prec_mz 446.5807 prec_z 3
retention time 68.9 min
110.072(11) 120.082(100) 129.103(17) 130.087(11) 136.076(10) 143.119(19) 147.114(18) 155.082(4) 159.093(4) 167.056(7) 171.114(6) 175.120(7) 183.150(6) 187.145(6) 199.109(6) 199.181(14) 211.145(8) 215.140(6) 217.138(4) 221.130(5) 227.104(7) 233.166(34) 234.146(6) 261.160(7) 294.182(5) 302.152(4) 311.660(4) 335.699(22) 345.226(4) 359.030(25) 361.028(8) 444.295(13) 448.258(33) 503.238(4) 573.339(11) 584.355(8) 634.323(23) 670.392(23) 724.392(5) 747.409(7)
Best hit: IHHDFLDVTIK (weak, 60%)
Measured neutral mass: 1336.720 Da
Fragment annotation: 120.08 [immonium F], 147.11 [y_1], 129.10 [y_1-H2O], 110.07 [immonium H], 130.09 [y_1-NH3], 503.24 [b_4]

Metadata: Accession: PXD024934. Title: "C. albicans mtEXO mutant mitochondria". Biological source: Candida albicans. Recorded for this sample: material: isolated mitochondria; extract: FASP trypsin digest. Digestion was done with trypsin. Setup: LTQ Orbitrap Elite, HCD.